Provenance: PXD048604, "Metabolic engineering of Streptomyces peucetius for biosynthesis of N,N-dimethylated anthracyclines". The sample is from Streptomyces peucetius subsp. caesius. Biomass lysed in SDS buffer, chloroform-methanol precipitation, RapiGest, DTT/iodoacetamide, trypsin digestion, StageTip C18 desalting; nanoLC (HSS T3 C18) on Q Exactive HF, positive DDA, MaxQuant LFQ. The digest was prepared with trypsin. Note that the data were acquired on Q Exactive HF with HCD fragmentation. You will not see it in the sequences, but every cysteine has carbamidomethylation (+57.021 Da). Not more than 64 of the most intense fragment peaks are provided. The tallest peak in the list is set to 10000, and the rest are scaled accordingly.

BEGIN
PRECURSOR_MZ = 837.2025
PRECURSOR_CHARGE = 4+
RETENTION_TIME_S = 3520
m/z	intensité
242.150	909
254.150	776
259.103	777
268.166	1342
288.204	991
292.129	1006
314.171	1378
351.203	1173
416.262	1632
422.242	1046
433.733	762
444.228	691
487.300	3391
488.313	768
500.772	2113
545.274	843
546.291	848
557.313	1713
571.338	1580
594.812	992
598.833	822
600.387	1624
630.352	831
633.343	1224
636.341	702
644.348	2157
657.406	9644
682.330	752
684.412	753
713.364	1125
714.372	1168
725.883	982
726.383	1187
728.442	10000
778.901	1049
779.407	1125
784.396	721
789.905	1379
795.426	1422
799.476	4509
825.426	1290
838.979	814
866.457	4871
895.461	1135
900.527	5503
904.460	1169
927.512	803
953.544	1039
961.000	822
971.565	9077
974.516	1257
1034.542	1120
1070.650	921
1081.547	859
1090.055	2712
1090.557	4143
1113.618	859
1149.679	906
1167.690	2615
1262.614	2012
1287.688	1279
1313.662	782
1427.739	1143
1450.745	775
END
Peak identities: int QL at 242.150, int GPV at 254.150, int SGN at 259.103, int PVA at 268.166, y2 at 288.204, int YQ at 292.129, y3 at 416.262, int PAGPV at 422.242, b8²⁺ at 433.733, y4 at 487.300, b5 at 545.274, b11²⁺ at 546.291, b12²⁺ at 594.812, y5 at 600.387, b13²⁺ at 644.348, y6 at 657.406, b6 at 682.330, b14²⁺ at 725.883, b14²⁺+i at 726.383, y7 at 728.442, b15²⁺ at 789.905, b7 at 795.426, y8 at 799.476, b16²⁺ at 825.426, b8 at 866.457, b18-H2O²⁺ at 895.461, y9 at 900.527, b18²⁺ at 904.460, y10-H2O at 953.544, b19²⁺ at 961.000, y10 at 971.565, b10 at 1034.542, y11 at 1070.650, b22-NH3²⁺ at 1081.547, b22²⁺ at 1090.055, b22²⁺+i at 1090.557, y12-H2O at 1149.679, y12 at 1167.690, b13 at 1287.688, b14 at 1450.745
Possible identities:
* KDVMAHLAPAGPVYQAGTLSGNPVATAAGLAQLR [99%]
Calculated mass: 3344.7663 Da
Intensity explained: 77%
Cleavages seen: 24 of 33
Protein: Glutamate-1-semialdehyde 2,1-aminomutase (hemL, A0ABY6IBV6)
Protein positions: 289-322
Observed mass: 3344.781 Da